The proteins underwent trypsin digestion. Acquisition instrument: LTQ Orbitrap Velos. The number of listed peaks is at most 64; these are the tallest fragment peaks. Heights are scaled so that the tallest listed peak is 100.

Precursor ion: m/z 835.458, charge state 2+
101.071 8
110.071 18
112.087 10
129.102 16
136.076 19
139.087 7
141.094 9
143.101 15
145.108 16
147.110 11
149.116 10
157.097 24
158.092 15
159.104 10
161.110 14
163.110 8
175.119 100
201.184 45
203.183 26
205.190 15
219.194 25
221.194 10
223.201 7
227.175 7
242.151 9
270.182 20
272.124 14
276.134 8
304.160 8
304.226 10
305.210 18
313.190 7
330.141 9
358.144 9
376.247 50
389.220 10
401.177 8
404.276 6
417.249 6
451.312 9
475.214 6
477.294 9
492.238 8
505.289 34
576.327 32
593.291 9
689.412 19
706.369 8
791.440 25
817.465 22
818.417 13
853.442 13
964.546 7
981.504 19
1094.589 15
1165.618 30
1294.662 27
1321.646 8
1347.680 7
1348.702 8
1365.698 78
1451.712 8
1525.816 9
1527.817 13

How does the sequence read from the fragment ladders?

Precursor m/z 835.458 at 2+ works out to 1668.901 Da neutral mass.

With water plus a proton (19.018) as the starting point, the y ladder from the C-terminus reads:
y1 175.119: +156.101 = R
y2 304.160: +129.041 = E
y4 492.238: +188.078 = perhaps G + M, or S + T (order unknown)
y5 593.291: +101.053 = T
y6 706.369: +113.078 = L/I
y7 853.442: +147.073 = F
y8 981.504: +128.062 = Q
y9 1094.589: +113.085 = L/I
y10 1165.618: +71.029 = A
y11 1294.662: +129.044 = E
The gap from the last y ion to the whole peptide (MH+) is 375.25, which corresponds to A with the terminal +304.21

b series, N-terminal end first, starting from the mass of a proton (1.007):
b1 376.247: +375.240 = A with the terminal +304.21
b2 505.289: +129.042 = E
b3 576.327: +71.038 = A
b4 689.412: +113.085 = L/I
b5 817.465: +128.053 = Q
b6 964.546: +147.081 = F

What the steps support is (itraq8)-AEALQFLT<188.078>ER; they leave the rest open. Any L could be I.

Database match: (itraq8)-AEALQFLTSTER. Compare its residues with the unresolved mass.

ST accounts for the 188.078 gap (calc. 188.080).
Total: 1668.899 Da calculated, 1668.901 Da from the precursor.

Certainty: high
Explained peaks:
Imm-Q: 101.071
Imm-R-NH3: 112.087
y1-NH3: 158.092
y1: 175.119
internal LQ: 242.151
internal QF: 276.134
y2: 304.160
whole tag: 305.210
b1: 376.247
internal LQF: 389.220
y4-NH3: 475.214
a2: 477.294
y4: 492.238
b2: 505.289
b3: 576.327
y5: 593.291
b4: 689.412
y6: 706.369
b5: 817.465
y7: 853.442
b6: 964.546
y8: 981.504
y9: 1094.589
y10: 1165.618
y11: 1294.662